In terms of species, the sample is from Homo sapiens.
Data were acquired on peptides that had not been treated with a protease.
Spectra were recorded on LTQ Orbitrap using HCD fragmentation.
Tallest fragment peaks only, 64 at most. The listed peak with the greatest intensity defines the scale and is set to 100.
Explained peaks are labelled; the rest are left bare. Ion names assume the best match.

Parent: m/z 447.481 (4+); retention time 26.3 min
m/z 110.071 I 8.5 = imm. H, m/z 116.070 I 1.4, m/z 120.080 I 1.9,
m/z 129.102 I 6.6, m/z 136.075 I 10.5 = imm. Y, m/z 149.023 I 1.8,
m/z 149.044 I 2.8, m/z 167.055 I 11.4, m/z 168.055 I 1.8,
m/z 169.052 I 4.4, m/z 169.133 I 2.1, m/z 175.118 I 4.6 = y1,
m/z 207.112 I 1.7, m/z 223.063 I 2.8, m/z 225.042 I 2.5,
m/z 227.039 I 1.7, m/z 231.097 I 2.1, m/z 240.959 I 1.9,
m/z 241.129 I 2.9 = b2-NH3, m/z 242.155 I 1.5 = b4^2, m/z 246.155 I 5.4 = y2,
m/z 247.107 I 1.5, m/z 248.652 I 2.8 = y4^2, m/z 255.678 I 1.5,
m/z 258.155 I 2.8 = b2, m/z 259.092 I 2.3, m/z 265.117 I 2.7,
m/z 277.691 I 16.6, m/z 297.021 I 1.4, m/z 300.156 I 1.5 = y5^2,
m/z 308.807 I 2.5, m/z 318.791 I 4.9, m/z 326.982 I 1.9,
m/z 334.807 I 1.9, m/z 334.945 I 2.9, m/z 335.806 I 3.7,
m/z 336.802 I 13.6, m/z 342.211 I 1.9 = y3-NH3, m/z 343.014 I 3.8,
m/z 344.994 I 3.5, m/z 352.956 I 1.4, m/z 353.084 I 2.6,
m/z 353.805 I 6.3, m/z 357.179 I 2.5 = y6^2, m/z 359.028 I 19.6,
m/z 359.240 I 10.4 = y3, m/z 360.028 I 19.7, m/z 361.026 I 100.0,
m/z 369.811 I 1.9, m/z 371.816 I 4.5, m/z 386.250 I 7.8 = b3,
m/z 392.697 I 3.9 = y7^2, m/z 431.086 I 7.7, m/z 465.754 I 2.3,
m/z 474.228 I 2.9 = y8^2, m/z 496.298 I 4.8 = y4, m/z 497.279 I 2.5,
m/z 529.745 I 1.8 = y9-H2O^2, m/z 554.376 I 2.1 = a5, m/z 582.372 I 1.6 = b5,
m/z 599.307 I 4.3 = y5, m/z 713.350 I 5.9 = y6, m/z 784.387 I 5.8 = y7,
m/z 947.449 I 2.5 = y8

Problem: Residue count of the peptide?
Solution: Residue count: 15.

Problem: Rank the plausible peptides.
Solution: TRKPVEEYANCHLAR, secure, 99%

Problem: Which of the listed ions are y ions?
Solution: y1, y2, y3, y4, y5, y6, y7 and y8.

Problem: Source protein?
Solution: Serotransferrin (TF, P02787), residues 586 to 600.

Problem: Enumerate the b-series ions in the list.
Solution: b2, b3, b4 and b5.